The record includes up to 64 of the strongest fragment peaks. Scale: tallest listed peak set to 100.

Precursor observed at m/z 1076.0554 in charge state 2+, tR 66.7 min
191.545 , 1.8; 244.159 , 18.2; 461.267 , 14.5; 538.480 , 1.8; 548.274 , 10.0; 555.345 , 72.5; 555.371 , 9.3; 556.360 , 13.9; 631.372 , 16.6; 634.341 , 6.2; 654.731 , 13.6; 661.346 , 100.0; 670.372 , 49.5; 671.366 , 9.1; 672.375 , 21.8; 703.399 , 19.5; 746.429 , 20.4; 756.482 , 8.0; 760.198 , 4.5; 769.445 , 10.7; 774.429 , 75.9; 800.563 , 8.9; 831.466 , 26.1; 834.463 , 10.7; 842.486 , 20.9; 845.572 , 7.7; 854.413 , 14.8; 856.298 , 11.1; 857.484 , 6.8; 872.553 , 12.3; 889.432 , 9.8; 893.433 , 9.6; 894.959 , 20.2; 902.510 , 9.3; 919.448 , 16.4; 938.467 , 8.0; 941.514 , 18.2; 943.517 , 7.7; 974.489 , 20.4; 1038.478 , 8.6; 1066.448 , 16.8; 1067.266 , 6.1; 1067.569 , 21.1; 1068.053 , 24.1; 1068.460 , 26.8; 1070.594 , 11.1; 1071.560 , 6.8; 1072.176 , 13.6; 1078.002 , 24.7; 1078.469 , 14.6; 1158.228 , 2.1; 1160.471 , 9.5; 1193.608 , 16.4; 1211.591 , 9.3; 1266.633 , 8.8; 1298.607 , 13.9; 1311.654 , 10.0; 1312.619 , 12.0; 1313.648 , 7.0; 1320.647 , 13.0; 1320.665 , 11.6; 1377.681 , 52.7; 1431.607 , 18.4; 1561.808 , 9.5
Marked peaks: y(5) (555.35); y(6) +D (670.37); y(7) +V (769.45); y(9) +TA (941.51); y(10) +E (1070.59); y(12) +YS (1320.67); y(13) +G (1377.68); y(15) +AI (1561.81); b(4) (461.27); b(6) +EA (661.35); b(7) +I (774.43); b(8) +G (831.47); b(12) (1311.65); p-NH3^2 (1067.57)
Shortlist:
1. ALLYEAIGYSETAVDPTLPK | firm, 99%
Theoretical neutral mass: 2150.1147 Da
Precursor mass error: -8.6 ppm
Bond coverage: 11 of 19
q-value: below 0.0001
Stretches of unproven order: A1-Y4, Y9-S10, P16-K20

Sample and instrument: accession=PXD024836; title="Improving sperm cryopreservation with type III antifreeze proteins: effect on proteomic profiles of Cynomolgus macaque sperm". The sample: organism: Macaca fascicularis; material: sperm. Protein digestion was performed with trypsin. Note that the instrument was timsTOF Pro.